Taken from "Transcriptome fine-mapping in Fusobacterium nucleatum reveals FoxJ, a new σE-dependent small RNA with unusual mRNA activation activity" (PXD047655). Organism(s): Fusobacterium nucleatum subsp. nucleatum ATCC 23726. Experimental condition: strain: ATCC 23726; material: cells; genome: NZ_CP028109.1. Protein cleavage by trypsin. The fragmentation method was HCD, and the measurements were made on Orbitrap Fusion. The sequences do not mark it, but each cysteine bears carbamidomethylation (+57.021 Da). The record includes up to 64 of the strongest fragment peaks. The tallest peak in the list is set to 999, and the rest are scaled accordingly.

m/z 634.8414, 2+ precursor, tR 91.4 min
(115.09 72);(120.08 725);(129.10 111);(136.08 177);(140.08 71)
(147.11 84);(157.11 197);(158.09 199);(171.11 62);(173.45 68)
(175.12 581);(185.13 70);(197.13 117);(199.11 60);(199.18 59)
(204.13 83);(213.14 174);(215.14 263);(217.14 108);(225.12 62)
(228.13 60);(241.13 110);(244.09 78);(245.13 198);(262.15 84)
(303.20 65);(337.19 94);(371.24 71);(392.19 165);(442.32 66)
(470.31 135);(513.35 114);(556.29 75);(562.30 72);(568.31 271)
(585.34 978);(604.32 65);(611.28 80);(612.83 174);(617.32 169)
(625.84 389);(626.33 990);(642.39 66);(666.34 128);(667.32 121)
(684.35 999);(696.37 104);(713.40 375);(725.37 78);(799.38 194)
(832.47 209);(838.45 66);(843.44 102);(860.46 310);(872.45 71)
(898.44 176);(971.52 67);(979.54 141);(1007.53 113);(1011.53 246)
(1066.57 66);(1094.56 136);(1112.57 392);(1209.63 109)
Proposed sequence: RTLVDQFFSR
Posterior probability: 99%
Mods: none; Formula: C57H89N17O16; Error: +0.7 ppm; Matched intensity: 78%; From protein: Lysine 5,6-aminomutase alpha subunit (FN1863, Q8RHX7); Position in protein: 274-283; Order not shown by the fragments: none
Ion assignments:
| m/z | ion |
|---|---|
| 684.35 | y5 |
| 626.33 | p-17^2 |
| 585.34 | b5 |
| 120.08 | immonium F |
| 175.12 | y1 |
| 1112.57 | y9 |
| 625.84 | p-18^2 |
| 713.40 | b6 |
| 860.46 | b7 |
| 568.31 | b5-17 |
| 215.14 | internal TL |
| 1011.53 | y8 |
| 832.47 | a7 |
| 158.09 | y1-17 |
| 245.13 | y2-17 |
| 157.11 | y1-18 |
| 799.38 | y6 |
| 898.44 | y7 |
| 392.19 | y3-17 |
| 979.54 | a8 |
| 1094.56 | b9 |
| 470.31 | b4 |
| 666.34 | y5-18 |
| 667.32 | y5-17 |
| 197.13 | internal TL-18 |
| 1007.53 | b8 |
| 241.13 | b2-17 |
| 696.37 | b6-17 |
| 843.44 | b7-17 |
| 262.15 | y2 |
| 244.09 | internal DQ |
| 556.29 | y4 |
| 371.24 | b3 |
| 442.32 | a4 |
| 1066.57 | a9 |
Probably co-isolated: EIGMLYCVVGK (2+, m/z 634.82): y1 147.11, y2 204.13, y3 303.20, y5 562.30, y6 725.37, y7 838.45